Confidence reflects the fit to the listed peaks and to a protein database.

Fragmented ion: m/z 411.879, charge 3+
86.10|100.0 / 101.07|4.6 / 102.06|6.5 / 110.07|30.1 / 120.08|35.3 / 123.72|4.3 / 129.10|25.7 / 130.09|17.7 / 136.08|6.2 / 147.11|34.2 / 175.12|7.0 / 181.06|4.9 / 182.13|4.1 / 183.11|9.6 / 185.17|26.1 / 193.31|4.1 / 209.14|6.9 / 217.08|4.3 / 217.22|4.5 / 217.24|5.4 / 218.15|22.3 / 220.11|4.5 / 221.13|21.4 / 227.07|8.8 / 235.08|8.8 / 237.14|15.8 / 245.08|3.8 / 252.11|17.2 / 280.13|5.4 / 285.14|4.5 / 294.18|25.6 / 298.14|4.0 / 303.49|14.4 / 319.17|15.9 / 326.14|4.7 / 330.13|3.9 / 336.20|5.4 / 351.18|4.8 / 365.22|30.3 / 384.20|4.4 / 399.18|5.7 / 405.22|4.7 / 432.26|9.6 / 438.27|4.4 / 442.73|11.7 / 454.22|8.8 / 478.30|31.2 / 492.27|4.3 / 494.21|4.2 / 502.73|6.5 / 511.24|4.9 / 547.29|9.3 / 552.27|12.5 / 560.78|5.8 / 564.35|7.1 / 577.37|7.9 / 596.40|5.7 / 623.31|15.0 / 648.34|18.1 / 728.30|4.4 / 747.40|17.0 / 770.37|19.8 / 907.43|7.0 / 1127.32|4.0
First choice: LVNHFAEEFK (prob. 99%)
PTMs: none
Monoisotopic mass: 1232.6190 Da
Bonds covered: 8 of 9
Observed mass: 1232.615 Da
Stretches of unproven order: none
Ion assignments:
86.10|100.0 = immonium L/I / 101.07|4.6 = ? / 102.06|6.5 = immonium E / 110.07|30.1 = immonium H / 120.08|35.3 = immonium F / 123.72|4.3 = ? / 129.10|25.7 = y1-18 / 130.09|17.7 = y1-17 / 136.08|6.2 = ? / 147.11|34.2 = y1 / 175.12|7.0 = ? / 181.06|4.9 = ? / 182.13|4.1 = ? / 183.11|9.6 = ? / 185.17|26.1 = a2 / 193.31|4.1 = ? / 209.14|6.9 = ? / 217.08|4.3 = ? / 217.22|4.5 = ? / 217.24|5.4 = ? / 218.15|22.3 = ? / 220.11|4.5 = ? / 221.13|21.4 = ? / 227.07|8.8 = ? / 235.08|8.8 = ? / 237.14|15.8 = ? / 245.08|3.8 = ? / 252.11|17.2 = NH internal / 280.13|5.4 = ? / 285.14|4.5 = HF internal / 294.18|25.6 = y2 / 298.14|4.0 = ? / 303.49|14.4 = ? / 319.17|15.9 = ? / 326.14|4.7 = ? / 330.13|3.9 = AEE internal / 336.20|5.4 = ? / 351.18|4.8 = VNH internal / 365.22|30.3 = ? / 384.20|4.4 = ? / 399.18|5.7 = NHF internal / 405.22|4.7 = y3-18 / 432.26|9.6 = ? / 438.27|4.4 = ? / 442.73|11.7 = ? / 454.22|8.8 = y7^2+ / 478.30|31.2 = ? / 492.27|4.3 = ? / 494.21|4.2 = ? / 502.73|6.5 = y8-17^2+ / 511.24|4.9 = y8^2+ / 547.29|9.3 = ? / 552.27|12.5 = y4 / 560.78|5.8 = y9^2+ / 564.35|7.1 = ? / 577.37|7.9 = ? / 596.40|5.7 = ? / 623.31|15.0 = y5 / 648.34|18.1 = ? / 728.30|4.4 = ? / 747.40|17.0 = ? / 770.37|19.8 = y6 / 907.43|7.0 = y7 / 1127.32|4.0 = ?

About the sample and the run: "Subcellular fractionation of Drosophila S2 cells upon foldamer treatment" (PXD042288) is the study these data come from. Taxon: Drosophila melanogaster. Sample details: material: cultured cells; medium: Schneider's Drosophila medium; time: 48 h. Cleaved with trypsin. Acquisition details: instrument Q Exactive HF, fragmentation HCD.